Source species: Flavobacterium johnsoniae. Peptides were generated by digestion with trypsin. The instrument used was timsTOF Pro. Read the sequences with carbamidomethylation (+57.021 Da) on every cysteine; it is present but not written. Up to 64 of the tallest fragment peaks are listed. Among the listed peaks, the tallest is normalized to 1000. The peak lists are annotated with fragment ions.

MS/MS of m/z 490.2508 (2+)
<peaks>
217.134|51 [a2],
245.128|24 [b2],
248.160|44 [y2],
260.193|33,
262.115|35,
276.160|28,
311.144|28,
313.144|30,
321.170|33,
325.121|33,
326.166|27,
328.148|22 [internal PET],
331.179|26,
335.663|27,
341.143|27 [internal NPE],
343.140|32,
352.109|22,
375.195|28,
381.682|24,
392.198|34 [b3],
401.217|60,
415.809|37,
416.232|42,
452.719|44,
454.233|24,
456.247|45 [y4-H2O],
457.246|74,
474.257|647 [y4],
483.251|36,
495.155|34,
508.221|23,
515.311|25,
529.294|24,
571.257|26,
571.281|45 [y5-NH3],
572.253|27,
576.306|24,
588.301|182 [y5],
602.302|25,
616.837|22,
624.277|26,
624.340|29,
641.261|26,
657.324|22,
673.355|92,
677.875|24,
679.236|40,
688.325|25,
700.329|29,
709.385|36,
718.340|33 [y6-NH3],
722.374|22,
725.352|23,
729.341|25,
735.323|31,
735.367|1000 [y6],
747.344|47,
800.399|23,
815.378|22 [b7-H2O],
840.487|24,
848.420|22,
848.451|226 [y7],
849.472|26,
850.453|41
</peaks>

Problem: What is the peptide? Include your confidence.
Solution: MIFNPETK
Estimated confidence: 0.99
Next best: none

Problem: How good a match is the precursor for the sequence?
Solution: Since the calculated m/z is 490.2495, the error works out to +2.6 ppm.

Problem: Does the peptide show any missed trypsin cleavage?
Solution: No.

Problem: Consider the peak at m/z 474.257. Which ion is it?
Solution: The peak at m/z 474.257 is the ion y4, which here means the last 4 residues (PETK), charge 1+.

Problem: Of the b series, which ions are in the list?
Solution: b2 and b3.